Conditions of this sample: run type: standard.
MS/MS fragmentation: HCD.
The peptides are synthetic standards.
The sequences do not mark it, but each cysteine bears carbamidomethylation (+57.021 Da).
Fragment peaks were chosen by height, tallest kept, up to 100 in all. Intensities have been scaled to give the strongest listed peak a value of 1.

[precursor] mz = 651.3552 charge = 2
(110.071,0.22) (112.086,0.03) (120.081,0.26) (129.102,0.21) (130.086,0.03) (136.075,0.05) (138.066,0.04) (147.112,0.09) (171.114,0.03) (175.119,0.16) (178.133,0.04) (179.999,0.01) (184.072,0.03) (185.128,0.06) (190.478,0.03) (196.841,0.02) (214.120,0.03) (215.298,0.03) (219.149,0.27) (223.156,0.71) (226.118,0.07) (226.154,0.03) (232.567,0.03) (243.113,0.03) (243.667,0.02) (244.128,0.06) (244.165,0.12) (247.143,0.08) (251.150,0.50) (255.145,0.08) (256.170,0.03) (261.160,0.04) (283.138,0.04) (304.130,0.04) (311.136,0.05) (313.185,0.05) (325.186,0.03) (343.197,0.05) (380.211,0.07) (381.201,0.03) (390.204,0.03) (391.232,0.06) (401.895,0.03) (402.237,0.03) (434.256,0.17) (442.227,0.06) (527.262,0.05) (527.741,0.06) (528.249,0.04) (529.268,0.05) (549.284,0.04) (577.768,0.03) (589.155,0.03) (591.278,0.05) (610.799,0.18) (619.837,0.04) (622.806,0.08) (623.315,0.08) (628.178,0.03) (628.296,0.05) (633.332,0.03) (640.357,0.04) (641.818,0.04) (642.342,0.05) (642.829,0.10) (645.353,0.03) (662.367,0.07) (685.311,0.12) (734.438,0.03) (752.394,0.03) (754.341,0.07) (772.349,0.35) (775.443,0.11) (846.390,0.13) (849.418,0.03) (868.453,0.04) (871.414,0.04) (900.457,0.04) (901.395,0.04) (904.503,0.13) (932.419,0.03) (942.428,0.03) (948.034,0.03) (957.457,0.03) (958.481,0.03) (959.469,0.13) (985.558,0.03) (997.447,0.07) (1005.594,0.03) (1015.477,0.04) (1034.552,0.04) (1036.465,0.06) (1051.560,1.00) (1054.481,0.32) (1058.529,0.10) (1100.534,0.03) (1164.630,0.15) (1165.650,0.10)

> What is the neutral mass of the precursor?
The neutral mass is 1300.696 Da, from (m/z − 1.00728) × 2.

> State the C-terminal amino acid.
It is arginine (R).

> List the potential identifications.
HIFEILDKMR 99%

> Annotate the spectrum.
175.119 -> y1 | 434.256 -> y3 | 549.284 -> y4 | 662.367 -> y5 | 775.443 -> y6 | 904.503 -> y7 | 1051.560 -> y8 | 1164.630 -> y9 | 251.150 -> b2 | 527.262 -> b4 | 640.357 -> b5 | 868.453 -> b7 | 1034.552 -> y8-NH3 | 380.211 -> b3-H2O | 223.156 -> a2 | 642.342 -> p-H2O^2 | 244.128 -> int. DK | 261.160 -> int. IF | 390.204 -> int. IFE | 110.071 -> imm(H) | 112.086 -> imm(R-NH3) | 120.081 -> imm(F)

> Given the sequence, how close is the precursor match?
Since the calculated m/z is 651.3554, the error works out to -0.3 ppm.

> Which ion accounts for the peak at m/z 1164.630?
That peak, m/z 1164.630, is y9: the last 9 residues (IFEILDKMR), charge 1+.